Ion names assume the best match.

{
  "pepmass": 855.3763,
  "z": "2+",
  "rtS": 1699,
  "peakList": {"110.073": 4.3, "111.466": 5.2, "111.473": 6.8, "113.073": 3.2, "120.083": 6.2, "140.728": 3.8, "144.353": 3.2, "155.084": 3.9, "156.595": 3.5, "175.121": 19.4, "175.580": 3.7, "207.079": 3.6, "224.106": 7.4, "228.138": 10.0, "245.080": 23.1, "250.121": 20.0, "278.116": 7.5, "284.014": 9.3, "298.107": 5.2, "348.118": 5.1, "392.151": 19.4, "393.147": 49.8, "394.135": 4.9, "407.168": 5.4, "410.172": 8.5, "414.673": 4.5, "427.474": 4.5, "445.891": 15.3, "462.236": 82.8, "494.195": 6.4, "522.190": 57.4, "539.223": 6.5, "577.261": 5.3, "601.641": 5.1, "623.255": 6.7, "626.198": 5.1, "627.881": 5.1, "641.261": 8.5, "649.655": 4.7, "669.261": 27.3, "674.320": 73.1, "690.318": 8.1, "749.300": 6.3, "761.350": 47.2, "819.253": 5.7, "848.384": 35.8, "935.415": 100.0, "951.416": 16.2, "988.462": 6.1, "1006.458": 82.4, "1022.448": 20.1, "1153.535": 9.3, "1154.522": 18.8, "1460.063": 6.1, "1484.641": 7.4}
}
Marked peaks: 175.121 is y1, 462.236 is y4, 577.261 is y5, 674.320 is y6, 761.350 is y7, 848.384 is y8, 935.415 is y9, 1006.458 is y10, 1153.535 is y11, 228.138 is b2, 120.083 is immonium F
Suggested sequence: VQAEEFASSSPDSAER - 0.90
Mods: none; Calculated monoisotopic mass: 1708.7540 Da; Mass error: -9.3 ppm; Matched intensity: 51%; Residues the ladder does not order: V1-Q2, A3-E5, S13-E15

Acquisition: Species of origin: Homo sapiens. Ion dissociation was performed by HCD.